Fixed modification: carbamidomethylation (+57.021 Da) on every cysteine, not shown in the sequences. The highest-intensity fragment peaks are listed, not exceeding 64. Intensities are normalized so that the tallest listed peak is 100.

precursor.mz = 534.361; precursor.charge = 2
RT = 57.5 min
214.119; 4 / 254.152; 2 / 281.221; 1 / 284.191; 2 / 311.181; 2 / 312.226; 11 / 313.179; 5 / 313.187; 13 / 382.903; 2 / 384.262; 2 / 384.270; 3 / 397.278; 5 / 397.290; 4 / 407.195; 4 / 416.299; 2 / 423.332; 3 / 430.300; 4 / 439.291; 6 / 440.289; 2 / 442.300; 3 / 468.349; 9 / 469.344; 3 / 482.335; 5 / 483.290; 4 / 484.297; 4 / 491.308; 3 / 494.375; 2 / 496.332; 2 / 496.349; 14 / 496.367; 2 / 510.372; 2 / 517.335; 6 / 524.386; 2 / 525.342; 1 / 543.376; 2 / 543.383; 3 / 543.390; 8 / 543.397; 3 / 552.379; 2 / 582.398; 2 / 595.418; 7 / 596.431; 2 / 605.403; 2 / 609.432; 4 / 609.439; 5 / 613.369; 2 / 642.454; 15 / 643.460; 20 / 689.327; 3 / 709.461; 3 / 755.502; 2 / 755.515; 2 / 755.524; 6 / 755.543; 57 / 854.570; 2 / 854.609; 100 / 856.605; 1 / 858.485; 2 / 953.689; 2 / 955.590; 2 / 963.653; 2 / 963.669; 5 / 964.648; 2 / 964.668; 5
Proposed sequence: NVVIVLAVLK [99%]
Chemical formula: C51H94N12O12; Calculated monoisotopic mass: 1066.7114 Da; Matched intensity: 53%; Backbone bonds with an ion: 7 of 9; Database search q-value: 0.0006; From protein: ATP-binding protein (NEF87_004730, A0ABY6HY34); Location: 281-290; Protein's organism: Candidatus Lokiarchaeum; Measured neutral mass: 1066.707 Da; Order taken from the database: V8-K10
Interpreted peaks:
* 854.61 = y8
* 755.54 = y7
* 642.45 = y6
* 313.19 = b3
* 312.23 = internal VVI
* 543.39 = y5
* 214.12 = b2
* 430.30 = y4
* 709.46 = b7
* 953.69 = y9
* 525.34 = b5

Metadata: The sample was sourced from Candidatus Lokiarchaeum ossiferum. The sample: material: formaldehyde-crosslinked cell lysate; treatment: IgG beads (control); extract: immunoprecipitation, on-bead digest. The digesting enzyme was trypsin. Data were collected on timsTOF HT.